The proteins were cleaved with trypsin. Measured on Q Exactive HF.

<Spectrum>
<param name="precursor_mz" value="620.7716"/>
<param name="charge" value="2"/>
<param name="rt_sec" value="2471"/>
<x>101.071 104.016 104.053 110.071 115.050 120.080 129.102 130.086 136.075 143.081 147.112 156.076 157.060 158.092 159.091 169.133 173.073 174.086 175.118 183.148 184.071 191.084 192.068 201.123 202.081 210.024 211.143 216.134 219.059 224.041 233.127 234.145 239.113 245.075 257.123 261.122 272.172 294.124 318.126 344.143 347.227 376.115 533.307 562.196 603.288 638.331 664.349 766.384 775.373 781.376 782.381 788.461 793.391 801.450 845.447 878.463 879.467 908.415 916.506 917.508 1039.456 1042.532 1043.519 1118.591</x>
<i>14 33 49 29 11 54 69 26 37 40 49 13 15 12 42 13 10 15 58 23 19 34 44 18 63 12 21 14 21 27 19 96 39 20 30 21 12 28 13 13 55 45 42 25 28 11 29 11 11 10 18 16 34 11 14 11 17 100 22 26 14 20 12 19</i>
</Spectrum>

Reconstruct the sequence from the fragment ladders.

The precursor ion (m/z 620.7716, charge 2+) has a neutral mass of 1239.529 Da.

y series | from C-terminus | start H2O + H+ (19.018):
y1 147.112: +128.094 = K
y2 234.145: +87.033 = S
y3 347.227: +113.082 = L/I
y4 533.307: +186.080 = W
y5 664.349: +131.042 = M
y6 793.391: +129.042 = E
y7 908.415: +115.024 = D
y8 1039.456: +131.041 = M
From the final y ion to the full peptide (MH+): 201.08 = a gap consistent with N + S

Here is the b series, read from the N-terminus and starting from a proton (1.007):
b(n) 115.050: +114.043 = possibly N, or G + G
b(n) 202.081: +87.031 = S

From these steps alone: [gap 114.043]SMDEMWLSK. Mass does not tell L from I, so L stands for either.

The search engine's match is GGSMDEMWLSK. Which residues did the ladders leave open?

The gap of 114.043 is GG, calculated 114.043.
The peptide's calculated mass is 1239.526 Da.

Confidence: 99%
Peak labels: 104.053 [M immonium] | 115.050 [b2] | 129.102 [y1-H2O] | 130.086 [y1-NH3] | 147.112 [y1] | 159.091 [W immonium] | 174.086 [a3] | 184.071 [b3-H2O] | 202.081 [b3] | 216.134 [y2-H2O] | 234.145 [y2] | 347.227 [y3] | 376.115 [int(MDE)] | 533.307 [y4] | 562.196 [int(DEMW)] | 664.349 [y5] | 775.373 [y6-H2O] | 793.391 [y6] | 908.415 [y7] | 1039.456 [y8]